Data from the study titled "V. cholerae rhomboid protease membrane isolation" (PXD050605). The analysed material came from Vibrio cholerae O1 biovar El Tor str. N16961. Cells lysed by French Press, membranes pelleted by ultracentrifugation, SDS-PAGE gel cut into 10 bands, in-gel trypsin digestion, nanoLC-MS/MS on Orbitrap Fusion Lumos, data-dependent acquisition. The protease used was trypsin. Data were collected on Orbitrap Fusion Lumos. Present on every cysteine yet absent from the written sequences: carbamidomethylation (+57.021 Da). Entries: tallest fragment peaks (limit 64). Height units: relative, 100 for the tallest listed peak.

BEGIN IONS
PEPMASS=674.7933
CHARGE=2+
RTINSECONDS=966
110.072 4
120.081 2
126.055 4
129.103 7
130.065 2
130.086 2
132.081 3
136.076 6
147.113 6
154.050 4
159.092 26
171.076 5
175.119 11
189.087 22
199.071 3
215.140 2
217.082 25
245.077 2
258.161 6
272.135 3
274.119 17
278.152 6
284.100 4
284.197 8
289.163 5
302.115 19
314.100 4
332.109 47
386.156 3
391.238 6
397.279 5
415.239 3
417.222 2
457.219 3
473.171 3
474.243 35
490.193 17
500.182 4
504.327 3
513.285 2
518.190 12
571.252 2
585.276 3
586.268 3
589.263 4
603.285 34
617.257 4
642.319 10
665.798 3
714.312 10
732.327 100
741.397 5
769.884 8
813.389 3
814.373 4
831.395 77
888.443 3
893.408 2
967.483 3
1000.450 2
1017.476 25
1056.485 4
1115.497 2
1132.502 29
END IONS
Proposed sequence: SEDWVEEGQNR (0.99)
Monoisotopic mass: 1347.5691 Da
Protein: histidine kinase (VC_1521, Q9KRW3)
Position in protein: 585-595
Organism: Vibrio cholerae
Order not shown by the fragments: S1-E2
Matched peaks: 159.092 immonium W; 175.119 y1; 189.087 a2; 199.071 b2-H2O; 217.082 b2; 245.077 ED internal; 272.135 y2-NH3; 274.119 DW-CO internal; 289.163 y2; 302.115 DW internal; 314.100 b3-H2O; 332.109 b3; 417.222 y3; 457.219 y4-NH3; 474.243 y4; 490.193 a4; 500.182 b4-H2O; 518.190 b4; 585.276 y5-H2O; 589.263 a5; 603.285 y5; 617.257 b5; 714.312 y6-H2O; 732.327 y6; 813.389 y7-H2O; 814.373 y7-NH3; 831.395 y7; 1000.450 y8-NH3; 1017.476 y8; 1132.502 y9